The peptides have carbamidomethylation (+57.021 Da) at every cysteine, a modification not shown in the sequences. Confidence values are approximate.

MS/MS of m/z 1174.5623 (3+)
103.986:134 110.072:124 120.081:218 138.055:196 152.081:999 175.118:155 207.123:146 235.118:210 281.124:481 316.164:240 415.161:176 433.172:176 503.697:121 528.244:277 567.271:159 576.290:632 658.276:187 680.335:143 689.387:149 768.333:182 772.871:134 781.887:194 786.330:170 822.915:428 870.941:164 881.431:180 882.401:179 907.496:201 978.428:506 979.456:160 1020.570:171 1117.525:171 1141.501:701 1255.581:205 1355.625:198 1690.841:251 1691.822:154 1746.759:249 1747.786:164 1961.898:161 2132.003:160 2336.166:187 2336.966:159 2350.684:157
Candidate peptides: no reliable match
Measured neutral mass: 3520.665 Da

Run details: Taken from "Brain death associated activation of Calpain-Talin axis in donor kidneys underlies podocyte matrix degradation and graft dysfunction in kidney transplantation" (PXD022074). The sample was sourced from Homo sapiens. Sample details: run type: fraction series; material: kidney cortex biopsy, pooled; fraction: gel slice 01. Enzyme used for proteolysis: trypsin. The data come from Q Exactive HF.